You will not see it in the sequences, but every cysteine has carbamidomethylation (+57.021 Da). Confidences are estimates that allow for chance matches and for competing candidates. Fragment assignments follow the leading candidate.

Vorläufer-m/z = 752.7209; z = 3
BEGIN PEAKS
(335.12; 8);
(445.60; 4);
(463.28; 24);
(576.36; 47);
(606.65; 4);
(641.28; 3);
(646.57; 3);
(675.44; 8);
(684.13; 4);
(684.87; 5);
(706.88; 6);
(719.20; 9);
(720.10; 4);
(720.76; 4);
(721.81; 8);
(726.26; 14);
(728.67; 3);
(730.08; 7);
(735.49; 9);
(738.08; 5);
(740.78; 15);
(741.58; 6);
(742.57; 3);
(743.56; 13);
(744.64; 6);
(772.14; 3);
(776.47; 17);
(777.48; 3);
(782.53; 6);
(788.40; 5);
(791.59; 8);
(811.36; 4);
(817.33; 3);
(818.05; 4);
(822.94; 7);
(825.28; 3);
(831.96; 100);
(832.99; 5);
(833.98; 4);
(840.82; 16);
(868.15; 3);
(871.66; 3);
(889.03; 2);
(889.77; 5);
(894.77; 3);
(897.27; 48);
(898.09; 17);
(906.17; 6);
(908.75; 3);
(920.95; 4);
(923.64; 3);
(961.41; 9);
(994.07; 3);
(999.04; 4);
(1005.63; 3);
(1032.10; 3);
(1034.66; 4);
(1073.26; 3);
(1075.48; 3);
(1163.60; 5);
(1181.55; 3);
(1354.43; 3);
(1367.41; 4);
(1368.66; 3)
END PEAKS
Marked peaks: none
Peptide candidates: unknown

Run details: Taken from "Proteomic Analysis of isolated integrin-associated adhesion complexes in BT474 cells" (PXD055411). Species of origin: Homo sapiens. Sample details: strain: BT474; material: isolated integrin-associated adhesion complexes. Instrument used: LTQ FT. The fragment scans are low resolution (about ±0.5 m/z).